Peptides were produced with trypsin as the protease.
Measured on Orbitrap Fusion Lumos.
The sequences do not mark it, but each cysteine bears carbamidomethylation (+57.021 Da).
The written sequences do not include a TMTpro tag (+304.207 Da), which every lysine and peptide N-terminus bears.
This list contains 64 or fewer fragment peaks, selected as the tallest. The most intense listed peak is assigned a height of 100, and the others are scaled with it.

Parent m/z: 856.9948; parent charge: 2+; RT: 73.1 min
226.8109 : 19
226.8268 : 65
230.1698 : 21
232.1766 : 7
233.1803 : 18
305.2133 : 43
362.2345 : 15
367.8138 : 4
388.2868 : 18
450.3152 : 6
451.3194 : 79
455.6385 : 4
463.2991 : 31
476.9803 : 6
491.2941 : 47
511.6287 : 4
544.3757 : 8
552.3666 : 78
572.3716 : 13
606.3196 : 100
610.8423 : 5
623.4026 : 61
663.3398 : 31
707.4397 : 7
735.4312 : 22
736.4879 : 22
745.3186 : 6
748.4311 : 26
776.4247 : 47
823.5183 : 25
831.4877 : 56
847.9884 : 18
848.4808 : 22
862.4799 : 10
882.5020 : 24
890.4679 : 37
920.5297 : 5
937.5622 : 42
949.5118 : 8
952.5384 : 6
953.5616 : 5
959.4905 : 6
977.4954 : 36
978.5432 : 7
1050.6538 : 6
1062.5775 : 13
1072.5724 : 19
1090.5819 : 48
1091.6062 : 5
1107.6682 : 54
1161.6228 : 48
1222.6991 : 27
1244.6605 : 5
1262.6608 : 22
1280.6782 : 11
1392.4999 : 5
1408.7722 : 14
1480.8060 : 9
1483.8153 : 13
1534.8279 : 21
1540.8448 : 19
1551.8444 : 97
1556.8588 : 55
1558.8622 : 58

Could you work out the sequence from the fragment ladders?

Precursor m/z = 856.9948, charge = 2+, neutral mass = 1711.975 Da.

y series (read from the C-terminus; start 19.018, water plus a proton):
y1 451.3194: +432.3016 = K(+304.21)
y2 552.3666: +101.0472 = T
y3 623.4026: +71.0360 = A
y4 736.4879: +113.0853 = L/I
y5 823.5183: +87.0304 = S
y6 937.5622: +114.0439 = N
y7 1050.6538: +113.0916 = L/I
y8 1107.6682: +57.0144 = G
y9 1222.6991: +115.0309 = D
From the last y ion to the intact peptide (MH+): 490.28 = W with the terminal +304.21

b ladder from the N-terminus, baseline proton = 1.007:
b1 491.2941: +490.2868 = W with the terminal +304.21
b2 606.3196: +115.0255 = D
b3 663.3398: +57.0202 = G
b4 776.4247: +113.0849 = L/I
b5 890.4679: +114.0432 = N
b6 977.4954: +87.0275 = S
b7 1090.5819: +113.0865 = L/I
b8 1161.6228: +71.0409 = A
b9 1262.6608: +101.0380 = T
Taking water and the last b ion from MH+ leaves 432.31 = K(+304.21)

The peptide comes out as WDGINSLATK, calculated mass 1711.975 Da. Telling L from I takes more than these masses.

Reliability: confident, 99%
Matched peaks: 305.2133 [tag ion]; 451.3194 [y1]; 463.2991 [a1]; 491.2941 [b1]; 552.3666 [y2]; 606.3196 [b2]; 623.4026 [y3]; 663.3398 [b3]; 736.4879 [y4]; 748.4311 [a4]; 776.4247 [b4]; 823.5183 [y5]; 847.9884 [parent-H2O(2+)]; 848.4808 [parent-NH3(2+)]; 890.4679 [b5]; 920.5297 [y6-NH3]; 937.5622 [y6]; 959.4905 [b6-H2O]; 977.4954 [b6]; 1050.6538 [y7]; 1072.5724 [b7-H2O]; 1090.5819 [b7]; 1107.6682 [y8]; 1161.6228 [b8]; 1222.6991 [y9]; 1244.6605 [b9-H2O]; 1262.6608 [b9]